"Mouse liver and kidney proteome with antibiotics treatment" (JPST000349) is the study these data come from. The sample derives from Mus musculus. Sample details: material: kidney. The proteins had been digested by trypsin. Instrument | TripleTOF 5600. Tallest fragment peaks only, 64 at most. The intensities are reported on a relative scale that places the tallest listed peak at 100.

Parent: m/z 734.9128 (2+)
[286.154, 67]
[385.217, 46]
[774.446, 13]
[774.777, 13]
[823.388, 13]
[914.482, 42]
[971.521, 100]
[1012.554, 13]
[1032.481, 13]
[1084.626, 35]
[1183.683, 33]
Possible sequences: {"VWVLGPEESILAR": "good"}
Mods: none; Calculated mass: 1467.8086 Da; Precursor mass error: +1.7 ppm; Share of listed intensity explained: 74%; Cleavages seen: 4 of 12; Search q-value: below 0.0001; Protein match: Butyrophilin-like protein 9 (Btnl9, Q8BJE2); Observed mass: 1467.811 Da
Matched peaks:
971.521	y9
286.154	b2
385.217	b3
914.482	y8
1183.683	y11